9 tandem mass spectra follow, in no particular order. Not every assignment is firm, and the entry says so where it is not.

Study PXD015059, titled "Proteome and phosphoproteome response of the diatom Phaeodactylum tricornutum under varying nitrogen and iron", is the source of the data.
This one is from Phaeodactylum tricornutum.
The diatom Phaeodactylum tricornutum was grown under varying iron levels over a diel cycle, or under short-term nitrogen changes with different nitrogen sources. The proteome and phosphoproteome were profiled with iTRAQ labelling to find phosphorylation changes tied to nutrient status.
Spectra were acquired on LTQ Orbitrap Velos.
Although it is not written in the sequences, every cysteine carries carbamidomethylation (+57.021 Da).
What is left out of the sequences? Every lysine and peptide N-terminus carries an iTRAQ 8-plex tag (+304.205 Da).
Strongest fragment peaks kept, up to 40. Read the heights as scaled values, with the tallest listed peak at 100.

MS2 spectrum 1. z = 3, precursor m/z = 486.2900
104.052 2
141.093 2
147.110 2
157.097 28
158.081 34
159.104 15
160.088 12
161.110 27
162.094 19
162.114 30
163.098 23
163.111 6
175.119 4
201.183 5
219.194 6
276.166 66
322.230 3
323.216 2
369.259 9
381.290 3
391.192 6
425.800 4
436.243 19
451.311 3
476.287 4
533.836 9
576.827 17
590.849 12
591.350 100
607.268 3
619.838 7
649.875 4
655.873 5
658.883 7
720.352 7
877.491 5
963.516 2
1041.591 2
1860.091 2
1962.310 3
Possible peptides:
- KITDDTR (99%)
PTMs: only the fixed ones
Theoretical neutral mass: 1455.8507 Da
Intensity explained: 40%
Bonds covered: 5 of 6
Order taken from the database: T3-D4
Fragment assignments: 175.119 [y1]; 276.166 [y2]; 391.192 [y3]; 607.268 [y5]; 720.352 [y6]; 369.259 [b1^2]; 425.800 [b2^2]; 533.836 [b4^2]; 591.350 [b5^2]

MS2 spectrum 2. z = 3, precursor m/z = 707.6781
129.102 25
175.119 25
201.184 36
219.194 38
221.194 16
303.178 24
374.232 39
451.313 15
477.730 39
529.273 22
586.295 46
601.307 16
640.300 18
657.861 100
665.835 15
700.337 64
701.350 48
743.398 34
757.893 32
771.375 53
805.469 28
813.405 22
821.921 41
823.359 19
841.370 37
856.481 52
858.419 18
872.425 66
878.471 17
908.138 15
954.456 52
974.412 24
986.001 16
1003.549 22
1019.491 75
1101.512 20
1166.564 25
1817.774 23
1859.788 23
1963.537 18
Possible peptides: no peptide assigned

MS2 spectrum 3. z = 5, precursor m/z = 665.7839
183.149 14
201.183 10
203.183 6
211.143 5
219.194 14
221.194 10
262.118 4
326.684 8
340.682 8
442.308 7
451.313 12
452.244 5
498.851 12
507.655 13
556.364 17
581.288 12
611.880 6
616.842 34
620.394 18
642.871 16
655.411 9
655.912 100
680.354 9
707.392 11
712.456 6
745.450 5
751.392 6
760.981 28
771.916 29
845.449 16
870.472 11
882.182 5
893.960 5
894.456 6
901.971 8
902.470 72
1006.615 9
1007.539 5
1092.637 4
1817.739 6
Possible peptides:
- M[Oxidation]EVATKEEFNPIAQDIKK as its M+1 isotope (99%)
PTMs: oxidation on M1
Theoretical neutral mass: 3322.8881 Da
Intensity explained: 75%
Bonds covered: 16 of 17
Order taken from the database: T5-K6
Fragment assignments: 451.313 [y1]; 442.308 [y2^2]; 498.851 [y3^2]; 556.364 [y4^2]; 620.394 [y5^2]; 655.912 [y6^2]; 712.456 [y7^2]; 760.981 [y8^2]; 507.655 [y8^3]; 882.182 [y15^3]; 452.244 [b1]; 581.288 [b2]; 680.354 [b3]; 751.392 [b4]; 642.871 [b6^2]; 707.392 [b7^2]; 771.916 [b8^2]; 845.449 [b9^2]; 902.470 [b10^2]; 1007.539 [b12^2]; 611.880 [y5-NH3^2]; 893.960 [b10-NH3^2]; 183.149 [int PI-CO]; 211.143 [int PI]; 262.118 [int FN]; 894.456 [b10-NH3^2 isotope]

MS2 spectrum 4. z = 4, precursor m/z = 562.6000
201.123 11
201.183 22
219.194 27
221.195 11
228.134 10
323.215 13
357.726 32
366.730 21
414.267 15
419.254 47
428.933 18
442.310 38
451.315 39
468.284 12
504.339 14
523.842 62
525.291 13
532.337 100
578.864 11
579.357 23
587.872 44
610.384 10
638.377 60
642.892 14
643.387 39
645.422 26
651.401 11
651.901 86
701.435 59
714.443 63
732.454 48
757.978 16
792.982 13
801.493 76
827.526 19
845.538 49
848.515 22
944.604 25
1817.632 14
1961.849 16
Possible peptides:
- NLLSLVQQYKK as its M+1 isotope (99%)
PTMs: only the fixed ones
Theoretical neutral mass: 2245.3926 Da
Intensity explained: 73%
Bonds covered: 10 of 10
Order taken from the database: none
Fragment assignments: 451.315 [y1]; 442.310 [y2^2]; 523.842 [y3^2]; 587.872 [y4^2]; 651.901 [y5^2]; 701.435 [y6^2]; 757.978 [y7^2]; 801.493 [y8^2]; 419.254 [b1]; 532.337 [b2]; 645.422 [b3]; 732.454 [b4]; 845.538 [b5]; 944.604 [b6]; 579.357 [y4-NH3^2]; 643.387 [y5-NH3^2]; 792.982 [y8-NH3^2]; 714.443 [b4-H2O]; 827.526 [b5-H2O]; 504.339 [a2]; 201.123 [int LS]; 228.134 [int VQ]

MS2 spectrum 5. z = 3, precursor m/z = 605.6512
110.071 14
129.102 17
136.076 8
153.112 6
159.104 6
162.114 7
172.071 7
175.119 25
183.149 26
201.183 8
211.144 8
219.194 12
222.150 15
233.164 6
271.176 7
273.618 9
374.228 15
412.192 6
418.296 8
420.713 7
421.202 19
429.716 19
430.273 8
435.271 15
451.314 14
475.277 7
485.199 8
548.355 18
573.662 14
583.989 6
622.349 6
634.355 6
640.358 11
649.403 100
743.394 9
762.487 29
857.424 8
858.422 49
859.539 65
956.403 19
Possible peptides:
- S[Phospho]PTGNDPITIFLR (95%)
PTMs: phosphorylation on S1
Theoretical neutral mass: 1813.9282 Da
Intensity explained: 61%
Bonds covered: 6 of 12
Order taken from the database: S1-D6, F11-L12
Fragment assignments: 175.119 [y1]; 435.271 [y3]; 548.355 [y4]; 649.403 [y5]; 762.487 [y6]; 859.539 [y7]; 430.273 [y7^2]; 956.403 [b6]; 271.176 [y2-NH3]; 743.394 [b5-H3PO4]; 858.422 [b6-H3PO4]; 172.071 [int GN]; 183.149 [int PI-CO]; 211.144 [int PI]; 485.199 [int PTGND]

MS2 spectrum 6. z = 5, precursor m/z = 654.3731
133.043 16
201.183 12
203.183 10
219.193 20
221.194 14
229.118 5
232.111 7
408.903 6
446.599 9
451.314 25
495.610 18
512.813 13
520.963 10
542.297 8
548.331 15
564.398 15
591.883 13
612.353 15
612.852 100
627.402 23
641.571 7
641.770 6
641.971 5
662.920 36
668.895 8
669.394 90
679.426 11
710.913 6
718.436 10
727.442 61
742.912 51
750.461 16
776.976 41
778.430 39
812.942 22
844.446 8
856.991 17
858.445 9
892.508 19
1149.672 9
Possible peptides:
- KATDAELM[Oxidation]ACVEAAKADIK (99%)
PTMs: oxidation on M8
Theoretical neutral mass: 3266.8289 Da
Intensity explained: 79%
Bonds covered: 16 of 18
Order taken from the database: A2-D4
Fragment assignments: 451.314 [y1]; 564.398 [y2]; 679.426 [y3]; 750.461 [y4]; 591.883 [y5^2]; 627.402 [y6^2]; 662.920 [y7^2]; 727.442 [y8^2]; 776.976 [y9^2]; 856.991 [y10^2]; 892.508 [y11^2]; 844.446 [y18^3]; 512.813 [b4^2]; 548.331 [b5^2]; 612.852 [b6^2]; 669.394 [b7^2]; 742.912 [b8^2]; 778.430 [b9^2]; 858.445 [b10^2]; 718.436 [y8-H2O^2]; 641.571 [precursor-CH4SO^5]; 229.118 [int VE]; 133.043 [imm C(cam)]; 641.770 [precursor-CH4SO^5 isotope]; 641.971 [precursor-CH4SO^5 2nd isotope]

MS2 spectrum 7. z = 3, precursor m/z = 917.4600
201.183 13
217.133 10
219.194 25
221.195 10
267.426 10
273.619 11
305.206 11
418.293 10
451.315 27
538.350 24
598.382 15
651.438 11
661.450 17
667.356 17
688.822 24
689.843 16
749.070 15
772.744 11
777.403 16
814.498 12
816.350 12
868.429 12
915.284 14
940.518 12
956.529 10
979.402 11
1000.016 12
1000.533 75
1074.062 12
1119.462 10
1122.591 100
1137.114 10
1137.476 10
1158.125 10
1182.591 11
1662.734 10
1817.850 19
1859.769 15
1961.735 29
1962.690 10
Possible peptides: unidentified

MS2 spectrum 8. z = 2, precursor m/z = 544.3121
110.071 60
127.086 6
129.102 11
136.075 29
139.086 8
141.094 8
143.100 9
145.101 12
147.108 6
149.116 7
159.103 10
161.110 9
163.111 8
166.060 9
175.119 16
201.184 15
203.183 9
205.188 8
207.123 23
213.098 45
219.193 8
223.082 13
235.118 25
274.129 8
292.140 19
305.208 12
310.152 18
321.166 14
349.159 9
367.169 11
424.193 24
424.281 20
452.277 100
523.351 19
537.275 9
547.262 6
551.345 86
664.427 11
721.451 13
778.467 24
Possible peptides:
- FVIGGPHG (99%)
PTMs: only the fixed ones
Theoretical neutral mass: 1086.6129 Da
Intensity explained: 70%
Bonds covered: 6 of 7
Order taken from the database: H7-G8
Fragment assignments: 213.098 [y2]; 310.152 [y3]; 367.169 [y4]; 424.193 [y5]; 537.275 [y6]; 452.277 [b1]; 551.345 [b2]; 664.427 [b3]; 721.451 [b4]; 778.467 [b5]; 292.140 [y3-H2O]; 349.159 [y4-H2O]; 424.281 [a1]; 523.351 [a2]; 207.123 [int PH-CO]; 235.118 [int PH]; 110.071 [imm H]; 305.208 [whole tag]

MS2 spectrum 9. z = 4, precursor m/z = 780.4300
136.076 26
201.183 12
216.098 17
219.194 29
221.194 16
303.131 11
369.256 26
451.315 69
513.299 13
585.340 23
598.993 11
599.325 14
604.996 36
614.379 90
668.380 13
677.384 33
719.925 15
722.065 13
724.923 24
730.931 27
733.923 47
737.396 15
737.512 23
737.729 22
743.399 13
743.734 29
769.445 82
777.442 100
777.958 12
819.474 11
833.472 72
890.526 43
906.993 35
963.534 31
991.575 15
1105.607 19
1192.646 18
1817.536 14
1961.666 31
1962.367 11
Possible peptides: unassigned